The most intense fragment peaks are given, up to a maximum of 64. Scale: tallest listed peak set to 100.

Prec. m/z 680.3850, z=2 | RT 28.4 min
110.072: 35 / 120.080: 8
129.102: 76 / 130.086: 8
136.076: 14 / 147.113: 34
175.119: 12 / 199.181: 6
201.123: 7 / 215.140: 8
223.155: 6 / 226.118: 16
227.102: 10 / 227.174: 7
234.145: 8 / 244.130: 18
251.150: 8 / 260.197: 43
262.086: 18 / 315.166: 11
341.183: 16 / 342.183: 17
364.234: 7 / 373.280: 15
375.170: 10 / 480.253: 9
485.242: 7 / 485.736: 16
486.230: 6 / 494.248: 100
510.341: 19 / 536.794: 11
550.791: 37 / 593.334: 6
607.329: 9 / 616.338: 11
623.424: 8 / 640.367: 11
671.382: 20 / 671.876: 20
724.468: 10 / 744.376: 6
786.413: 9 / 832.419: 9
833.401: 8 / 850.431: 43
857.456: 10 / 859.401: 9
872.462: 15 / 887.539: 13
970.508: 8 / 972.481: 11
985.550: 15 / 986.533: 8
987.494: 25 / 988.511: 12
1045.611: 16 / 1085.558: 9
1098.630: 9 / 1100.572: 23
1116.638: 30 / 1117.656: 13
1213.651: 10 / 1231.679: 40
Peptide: KDAGTYTLHIIK
Est. probability: 99%
Monoisotopic mass: 1358.7558 Da
Precursor mass error: -0.3 ppm
Cleavages seen: 10 of 11
Measured neutral mass: 1358.755 Da
Explained peaks: 110.072 (immonium H), 129.102 (y1-H2O), 130.086 (y1-NH3), 136.076 (immonium Y), 147.113 (y1), 199.181 (internal-II-CO), 215.140 (internal-TL), 223.155 (internal-LH-CO), 226.118 (b2-H2O), 227.102 (b2-NH3), 227.174 (internal-II), 244.130 (b2), 251.150 (internal-LH), 260.197 (y2), 315.166 (b3), 364.234 (internal-LHI), 373.280 (y3), 485.242 (b9-H2O^2+), 485.736 (b9-NH3^2+), 494.248 (b9^2+), 510.341 (y4), 550.791 (b10^2+), 607.329 (b11^2+), 616.338 (y11^2+), 623.424 (y5), 671.382 (prec-H2O^2+), 671.876 (prec-NH3^2+), 724.468 (y6), 832.419 (b8-H2O), 833.401 (b8-NH3), 850.431 (b8), 887.539 (y7), 987.494 (b9), 1045.611 (y9), 1098.630 (y10-H2O), 1100.572 (b10), 1116.638 (y10), 1213.651 (b11), 1231.679 (y11)

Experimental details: Experimental condition: run type: standard. The method of fragmentation was HCD. The peptides are synthetic standards.